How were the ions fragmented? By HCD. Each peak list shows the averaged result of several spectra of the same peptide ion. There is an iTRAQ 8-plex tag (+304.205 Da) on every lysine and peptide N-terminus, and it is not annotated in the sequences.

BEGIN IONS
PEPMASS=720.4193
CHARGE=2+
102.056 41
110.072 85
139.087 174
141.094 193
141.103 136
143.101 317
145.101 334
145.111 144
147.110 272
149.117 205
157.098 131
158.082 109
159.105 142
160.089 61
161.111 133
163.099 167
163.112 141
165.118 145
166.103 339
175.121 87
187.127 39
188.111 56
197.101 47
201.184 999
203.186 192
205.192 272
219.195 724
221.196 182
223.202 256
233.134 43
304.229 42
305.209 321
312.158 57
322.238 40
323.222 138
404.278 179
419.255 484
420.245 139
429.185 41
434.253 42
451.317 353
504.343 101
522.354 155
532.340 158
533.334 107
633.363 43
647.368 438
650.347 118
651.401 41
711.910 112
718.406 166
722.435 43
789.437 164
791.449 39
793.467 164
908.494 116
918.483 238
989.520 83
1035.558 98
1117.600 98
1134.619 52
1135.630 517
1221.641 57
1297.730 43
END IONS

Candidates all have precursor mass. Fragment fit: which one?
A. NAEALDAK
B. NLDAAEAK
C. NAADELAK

Candidate B. b and y ions that find a matching peak: 5 for A, 13 for B and 5 for C.

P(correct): 99%
Peak assignments: y1 at 451.317, y2 at 522.354, y3 at 651.401, y4 at 722.435, y5 at 793.467, y6 at 908.494, b1 at 419.255, b2 at 532.340, b3 at 647.368, b4 at 718.406, b5 at 789.437, b6 at 918.483, b7 at 989.520, a2 at 504.343, precursor-17(2+) at 711.910, imm. E at 102.056, whole tag at 305.209, b2+i at 533.334